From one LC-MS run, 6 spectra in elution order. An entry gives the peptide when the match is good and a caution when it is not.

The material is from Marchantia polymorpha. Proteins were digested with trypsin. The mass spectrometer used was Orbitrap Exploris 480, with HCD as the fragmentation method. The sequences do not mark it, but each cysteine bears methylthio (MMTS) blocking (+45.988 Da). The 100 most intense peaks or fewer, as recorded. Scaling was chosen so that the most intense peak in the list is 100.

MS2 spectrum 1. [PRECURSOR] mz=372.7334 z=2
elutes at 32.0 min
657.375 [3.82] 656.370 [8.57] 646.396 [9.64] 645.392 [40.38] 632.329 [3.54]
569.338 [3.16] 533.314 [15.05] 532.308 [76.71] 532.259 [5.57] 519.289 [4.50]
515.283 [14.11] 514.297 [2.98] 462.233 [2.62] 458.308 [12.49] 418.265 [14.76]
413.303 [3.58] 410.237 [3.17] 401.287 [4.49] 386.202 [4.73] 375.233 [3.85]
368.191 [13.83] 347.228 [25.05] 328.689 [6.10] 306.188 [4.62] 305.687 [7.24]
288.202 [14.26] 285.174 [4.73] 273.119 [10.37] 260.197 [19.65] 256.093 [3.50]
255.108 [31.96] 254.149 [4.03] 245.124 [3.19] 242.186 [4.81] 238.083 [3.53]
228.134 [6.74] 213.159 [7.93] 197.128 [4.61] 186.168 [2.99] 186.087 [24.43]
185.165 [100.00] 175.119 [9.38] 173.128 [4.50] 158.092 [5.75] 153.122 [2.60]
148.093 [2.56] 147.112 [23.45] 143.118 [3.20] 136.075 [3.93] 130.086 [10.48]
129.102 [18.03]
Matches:
  VINASLK (0.98)
Mods: none; Molecular formula: C33H61N9O10; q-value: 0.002; Protein's organism: Marchantia polymorpha; Neutral mass: 743.452 Da
Marked peaks: 129.10 = y1-18, 130.09 = y1-17, 147.11 = y1, 158.09 = int(NA-28), 185.17 = a2, 186.09 = int(NA), 186.17 = a2 isotope, 213.16 = b2, 228.13 = int(IN), 242.19 = y2-18, 255.11 = int(NAS-18), 260.20 = y2, 273.12 = int(NAS), 347.23 = y3, 386.20 = int(INAS), 418.27 = y4, 514.30 = y5-18, 515.28 = y5-17, 532.31 = y5, 533.31 = y5 isotope, 645.39 = y6, 646.40 = y6 isotope

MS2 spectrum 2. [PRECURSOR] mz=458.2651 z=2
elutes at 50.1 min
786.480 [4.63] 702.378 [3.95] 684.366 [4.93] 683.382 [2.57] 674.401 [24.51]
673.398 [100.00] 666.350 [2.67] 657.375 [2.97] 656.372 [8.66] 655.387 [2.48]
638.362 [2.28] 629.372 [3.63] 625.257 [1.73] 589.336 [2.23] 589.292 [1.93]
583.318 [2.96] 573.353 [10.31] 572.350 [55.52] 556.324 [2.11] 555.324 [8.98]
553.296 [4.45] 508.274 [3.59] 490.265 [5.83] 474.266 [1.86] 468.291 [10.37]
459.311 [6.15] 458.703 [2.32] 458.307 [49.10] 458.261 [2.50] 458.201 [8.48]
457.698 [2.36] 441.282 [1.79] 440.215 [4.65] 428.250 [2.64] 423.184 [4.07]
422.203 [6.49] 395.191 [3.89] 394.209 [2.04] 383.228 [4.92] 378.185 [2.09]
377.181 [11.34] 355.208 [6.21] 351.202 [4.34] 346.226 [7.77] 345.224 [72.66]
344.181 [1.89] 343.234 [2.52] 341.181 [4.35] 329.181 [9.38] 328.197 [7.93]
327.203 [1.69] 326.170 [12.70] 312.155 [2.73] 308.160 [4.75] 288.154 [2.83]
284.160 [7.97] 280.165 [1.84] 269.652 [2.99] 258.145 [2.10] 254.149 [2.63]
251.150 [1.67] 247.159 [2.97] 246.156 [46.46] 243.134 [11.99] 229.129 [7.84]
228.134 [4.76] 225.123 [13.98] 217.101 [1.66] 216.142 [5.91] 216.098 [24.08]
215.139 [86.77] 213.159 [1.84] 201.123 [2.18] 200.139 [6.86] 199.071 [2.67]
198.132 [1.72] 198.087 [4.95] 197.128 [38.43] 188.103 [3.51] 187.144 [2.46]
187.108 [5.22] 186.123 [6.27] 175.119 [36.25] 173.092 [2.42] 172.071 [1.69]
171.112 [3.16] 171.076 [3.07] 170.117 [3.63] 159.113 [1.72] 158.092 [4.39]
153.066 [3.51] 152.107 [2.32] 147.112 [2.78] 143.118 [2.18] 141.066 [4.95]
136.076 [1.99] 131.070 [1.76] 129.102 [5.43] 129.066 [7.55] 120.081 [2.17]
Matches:
  ELTNIVAR (0.95)
Mods: none; Molecular formula: C39H70N12O13; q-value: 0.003; Neutral mass: 914.516 Da
Marked peaks: 143.12 = int(VA-28), 158.09 = y1-17, 171.11 = int(VA), 175.12 = y1, 188.10 = int(TN-28), 198.09 = int(TN-18), 200.14 = int(NI-28), 213.16 = int(IV), 215.14 = a2, 216.10 = int(TN), 216.14 = a2 isotope, 217.10 = int(TN) isotope, 225.12 = b2-18, 228.13 = int(NI), 229.13 = y2-17, 243.13 = b2, 246.16 = y2, 247.16 = y2 isotope, 326.17 = b3-18, 327.20 = int(NIV), 328.20 = y3-17, 329.18 = int(LTN), 344.18 = b3, 345.22 = y3, 346.23 = y3 isotope, 428.25 = int(TNIV), 440.22 = b4-18, 441.28 = y4-17, 553.30 = b5-18, 555.32 = y5-17, 556.32 = y5-17 isotope, 572.35 = y5, 573.35 = y5 isotope, 655.39 = y6-18, 656.37 = y6-17, 657.38 = y6-17 isotope, 673.40 = y6, 674.40 = y6 isotope, 786.48 = y7

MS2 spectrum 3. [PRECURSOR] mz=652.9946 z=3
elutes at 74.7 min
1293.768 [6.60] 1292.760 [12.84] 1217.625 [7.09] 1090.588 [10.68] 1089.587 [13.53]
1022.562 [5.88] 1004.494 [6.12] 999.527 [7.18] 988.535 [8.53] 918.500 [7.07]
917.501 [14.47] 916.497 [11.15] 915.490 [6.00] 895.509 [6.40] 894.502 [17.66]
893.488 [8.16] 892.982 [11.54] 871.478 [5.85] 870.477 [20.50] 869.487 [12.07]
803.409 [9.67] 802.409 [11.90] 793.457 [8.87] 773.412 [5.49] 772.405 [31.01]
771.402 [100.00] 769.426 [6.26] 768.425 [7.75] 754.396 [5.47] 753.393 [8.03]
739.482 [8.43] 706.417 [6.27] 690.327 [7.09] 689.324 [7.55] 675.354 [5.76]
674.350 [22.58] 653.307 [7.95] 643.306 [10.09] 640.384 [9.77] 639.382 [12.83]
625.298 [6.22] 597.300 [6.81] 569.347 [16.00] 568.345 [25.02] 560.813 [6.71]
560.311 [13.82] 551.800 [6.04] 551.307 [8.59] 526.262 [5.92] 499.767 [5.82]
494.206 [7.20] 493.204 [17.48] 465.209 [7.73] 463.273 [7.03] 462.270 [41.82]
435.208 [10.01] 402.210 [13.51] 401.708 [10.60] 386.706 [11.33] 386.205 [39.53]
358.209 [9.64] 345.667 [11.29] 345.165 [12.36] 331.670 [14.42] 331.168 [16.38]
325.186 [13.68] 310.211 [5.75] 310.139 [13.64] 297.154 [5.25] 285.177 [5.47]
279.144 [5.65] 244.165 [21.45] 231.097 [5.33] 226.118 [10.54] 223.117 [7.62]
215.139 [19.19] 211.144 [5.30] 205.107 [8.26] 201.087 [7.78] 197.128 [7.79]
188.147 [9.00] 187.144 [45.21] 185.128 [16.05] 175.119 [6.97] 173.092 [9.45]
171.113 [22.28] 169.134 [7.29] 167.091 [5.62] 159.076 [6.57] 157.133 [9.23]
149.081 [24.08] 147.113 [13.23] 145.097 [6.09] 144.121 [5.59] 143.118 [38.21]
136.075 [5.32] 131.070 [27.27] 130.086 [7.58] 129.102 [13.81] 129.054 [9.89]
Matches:
  LAASNSAANSAEVPPDPFAK (0.99)
Mods: none; Molecular formula: C85H133N23O30; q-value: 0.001; Protein's organism: Marchantia polymorpha; Neutral mass: 1955.962 Da
Marked peaks: 129.10 = y1-18, 130.09 = y1-17, 147.11 = y1, 157.13 = a2, 185.13 = b2, 310.14 = int(PPD), 325.19 = b4-18, 386.21 = y7^2, 386.71 = y7^2 isotope, 462.27 = y4, 463.27 = y4 isotope, 526.26 = b6-18, 597.30 = b7-18, 625.30 = int(PPDPFA), 674.35 = y6, 675.35 = y6 isotope, 753.39 = y7-18, 754.40 = y7-18 isotope, 771.40 = y7, 772.41 = y7 isotope, 773.41 = y7 2nd isotope, 870.48 = y8, 871.48 = y8 isotope
Probable co-eluting peptide: VAPEEHPVLLTEAPLNPK, charge 3, m/z 652.03; its peaks: 171.11 = b2, 244.17 = y2, 358.21 = y3, 568.35 = y5, 639.38 = y6, 768.43 = y7

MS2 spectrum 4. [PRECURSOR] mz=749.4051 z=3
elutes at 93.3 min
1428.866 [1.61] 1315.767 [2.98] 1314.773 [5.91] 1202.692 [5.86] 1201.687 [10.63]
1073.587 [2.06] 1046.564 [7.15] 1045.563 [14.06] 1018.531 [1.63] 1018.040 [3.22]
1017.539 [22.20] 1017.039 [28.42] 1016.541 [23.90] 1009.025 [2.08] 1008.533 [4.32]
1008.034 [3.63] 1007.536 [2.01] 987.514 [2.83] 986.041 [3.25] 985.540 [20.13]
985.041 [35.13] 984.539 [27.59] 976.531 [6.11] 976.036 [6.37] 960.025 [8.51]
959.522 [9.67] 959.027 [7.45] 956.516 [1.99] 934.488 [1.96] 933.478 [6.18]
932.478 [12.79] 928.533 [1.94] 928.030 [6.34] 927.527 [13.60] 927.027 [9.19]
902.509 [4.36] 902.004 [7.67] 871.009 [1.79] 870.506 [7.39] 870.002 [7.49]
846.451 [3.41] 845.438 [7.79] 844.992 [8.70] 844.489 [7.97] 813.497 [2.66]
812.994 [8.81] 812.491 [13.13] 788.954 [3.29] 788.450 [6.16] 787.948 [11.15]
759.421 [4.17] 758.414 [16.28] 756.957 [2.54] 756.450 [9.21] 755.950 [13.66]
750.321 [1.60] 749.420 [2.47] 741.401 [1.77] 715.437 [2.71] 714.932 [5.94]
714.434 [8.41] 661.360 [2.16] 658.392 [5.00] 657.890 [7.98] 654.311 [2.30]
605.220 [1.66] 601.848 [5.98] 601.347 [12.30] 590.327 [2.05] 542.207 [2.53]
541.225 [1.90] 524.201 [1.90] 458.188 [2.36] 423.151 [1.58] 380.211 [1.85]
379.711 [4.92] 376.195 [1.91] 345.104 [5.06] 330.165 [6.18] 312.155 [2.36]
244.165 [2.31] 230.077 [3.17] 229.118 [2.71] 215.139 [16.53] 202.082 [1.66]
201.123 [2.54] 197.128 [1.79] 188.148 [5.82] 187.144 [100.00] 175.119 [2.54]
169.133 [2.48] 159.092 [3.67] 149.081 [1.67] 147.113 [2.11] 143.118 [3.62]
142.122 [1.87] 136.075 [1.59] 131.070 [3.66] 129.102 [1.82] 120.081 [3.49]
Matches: no peptide assigned
Neutral mass: 2245.193 Da

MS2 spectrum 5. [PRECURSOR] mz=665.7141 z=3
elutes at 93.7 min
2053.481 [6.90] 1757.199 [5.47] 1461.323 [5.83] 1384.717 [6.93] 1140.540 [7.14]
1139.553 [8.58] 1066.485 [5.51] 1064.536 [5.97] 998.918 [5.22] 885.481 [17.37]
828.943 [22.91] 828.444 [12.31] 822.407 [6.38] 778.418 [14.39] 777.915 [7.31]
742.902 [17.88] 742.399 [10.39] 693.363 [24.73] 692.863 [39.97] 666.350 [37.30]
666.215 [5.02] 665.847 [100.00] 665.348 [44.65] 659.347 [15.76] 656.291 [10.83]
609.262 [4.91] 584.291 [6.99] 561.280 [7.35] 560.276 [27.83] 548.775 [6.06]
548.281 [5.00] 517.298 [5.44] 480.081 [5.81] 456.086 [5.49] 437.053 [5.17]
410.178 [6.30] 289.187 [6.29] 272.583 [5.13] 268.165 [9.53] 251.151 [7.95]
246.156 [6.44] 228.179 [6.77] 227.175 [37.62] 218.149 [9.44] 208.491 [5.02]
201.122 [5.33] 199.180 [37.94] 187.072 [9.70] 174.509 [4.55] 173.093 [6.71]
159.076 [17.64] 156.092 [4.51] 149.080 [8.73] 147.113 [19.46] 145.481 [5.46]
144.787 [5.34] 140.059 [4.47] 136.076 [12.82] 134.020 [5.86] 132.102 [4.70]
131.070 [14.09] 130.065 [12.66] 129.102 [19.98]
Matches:
  LLLTAVPPRPSFGEVEAAK (0.98)
Mods: none; Molecular formula: C92H151N23O26; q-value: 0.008; Protein's organism: Marchantia polymorpha; Neutral mass: 1994.120 Da
Marked peaks: 129.10 = y1-18, 147.11 = y1, 199.18 = a2, 201.12 = y2-17, 218.15 = y2, 227.18 = b2, 228.18 = b2 isotope, 268.17 = int(AVP), 289.19 = y3, 517.30 = y5, 692.86 = y13^2, 693.36 = y13^2 isotope, 742.40 = y14^2, 742.90 = y14^2 isotope, 777.92 = y15^2, 828.44 = y16^2, 828.94 = y16^2 isotope, 1384.72 = y13

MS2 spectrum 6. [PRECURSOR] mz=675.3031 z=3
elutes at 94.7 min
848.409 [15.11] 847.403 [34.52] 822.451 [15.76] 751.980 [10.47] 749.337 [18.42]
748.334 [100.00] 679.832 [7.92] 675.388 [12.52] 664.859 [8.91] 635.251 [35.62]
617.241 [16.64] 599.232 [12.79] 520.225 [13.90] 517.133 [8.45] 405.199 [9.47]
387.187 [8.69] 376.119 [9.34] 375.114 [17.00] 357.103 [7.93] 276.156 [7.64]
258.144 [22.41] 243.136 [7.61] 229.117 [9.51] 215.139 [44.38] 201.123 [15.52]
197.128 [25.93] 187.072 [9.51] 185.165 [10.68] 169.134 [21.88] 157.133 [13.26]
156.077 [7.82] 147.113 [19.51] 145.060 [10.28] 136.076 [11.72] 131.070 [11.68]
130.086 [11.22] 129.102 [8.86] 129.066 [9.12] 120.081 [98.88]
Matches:
  EISGDDLGENFVLDDEEK (0.99)
Mods: none; Molecular formula: C85H130N20O37; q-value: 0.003; Protein's organism: Marchantia polymorpha; Neutral mass: 2022.887 Da
Marked peaks: 120.08 = immonium F, 129.10 = y1-18, 130.09 = y1-17, 145.06 = int(SG), 147.11 = y1, 187.07 = int(GE), 201.12 = int(IS), 215.14 = a2, 229.12 = int(DL), 243.14 = b2, 258.14 = y2-18, 276.16 = y2, 375.11 = int(SGDD), 376.12 = int(SGDD) isotope, 387.19 = b4, 405.20 = y3, 520.23 = y4, 599.23 = b6-18, 617.24 = b6, 635.25 = y5, 748.33 = y6, 749.34 = y6 isotope, 847.40 = y7, 848.41 = y7 isotope